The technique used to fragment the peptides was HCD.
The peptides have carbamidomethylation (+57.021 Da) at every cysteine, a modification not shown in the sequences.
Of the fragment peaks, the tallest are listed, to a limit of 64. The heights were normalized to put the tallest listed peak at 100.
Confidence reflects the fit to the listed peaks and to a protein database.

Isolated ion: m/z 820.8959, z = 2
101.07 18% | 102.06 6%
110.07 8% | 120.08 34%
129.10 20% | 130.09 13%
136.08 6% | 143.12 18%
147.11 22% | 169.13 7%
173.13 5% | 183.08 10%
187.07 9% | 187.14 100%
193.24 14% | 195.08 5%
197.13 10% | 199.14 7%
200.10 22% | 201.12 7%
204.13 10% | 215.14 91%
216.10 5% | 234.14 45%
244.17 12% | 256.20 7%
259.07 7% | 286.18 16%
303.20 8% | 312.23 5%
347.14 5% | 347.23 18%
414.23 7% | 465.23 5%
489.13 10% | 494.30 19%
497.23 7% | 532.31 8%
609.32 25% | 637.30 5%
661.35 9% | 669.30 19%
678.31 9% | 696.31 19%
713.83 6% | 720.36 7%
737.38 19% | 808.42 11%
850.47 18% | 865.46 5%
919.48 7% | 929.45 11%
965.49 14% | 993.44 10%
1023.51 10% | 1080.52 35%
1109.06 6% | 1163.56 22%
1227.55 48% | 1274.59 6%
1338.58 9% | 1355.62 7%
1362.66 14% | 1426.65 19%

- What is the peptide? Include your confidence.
  TLAQM(+15.99)DDLQDFLSK 99%

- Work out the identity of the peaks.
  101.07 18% Q immonium | 102.06 6% ?
110.07 8% ? | 120.08 34% F immonium
129.10 20% y1-H2O | 130.09 13% y1-NH3
136.08 6% ? | 143.12 18% ?
147.11 22% y1 | 169.13 7% ?
173.13 5% LS-CO internal | 183.08 10% ?
187.07 9% ? | 187.14 100% a2
193.24 14% ? | 195.08 5% ?
197.13 10% b2-H2O | 199.14 7% ?
200.10 22% AQ internal | 201.12 7% LS internal
204.13 10% ? | 215.14 91% b2
216.10 5% ? | 234.14 45% y2
244.17 12% ? | 256.20 7% ?
259.07 7% ? | 286.18 16% b3
303.20 8% ? | 312.23 5% ?
347.14 5% AQM(+15.99) internal | 347.23 18% y3
414.23 7% b4 | 465.23 5% ?
489.13 10% ? | 494.30 19% y4
497.23 7% ? | 532.31 8% ?
609.32 25% y5 | 637.30 5% ?
661.35 9% ? | 669.30 19% y11-H2O++
678.31 9% y11++ | 696.31 19% ?
713.83 6% y12++ | 720.36 7% y6-NH3
737.38 19% y6 | 808.42 11% ?
850.47 18% y7 | 865.46 5% ?
919.48 7% ? | 929.45 11% ?
965.49 14% y8 | 993.44 10% ?
1023.51 10% ? | 1080.52 35% y9
1109.06 6% ? | 1163.56 22% y10-CH4SO
1227.55 48% y10 | 1274.59 6% ?
1338.58 9% y11-NH3 | 1355.62 7% y11
1362.66 14% y12-CH4SO | 1426.65 19% y12

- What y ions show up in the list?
  y1, y2, y3, y4, y5, y6, y7, y8, y9, y10, y11 and y12.

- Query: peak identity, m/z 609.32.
  The peak at m/z 609.32 comes from y5, that is, the last 5 residues (DFLSK), charge 1+.

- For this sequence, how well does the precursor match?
  The calculated m/z comes out at 820.8954, for an error of +0.6 ppm.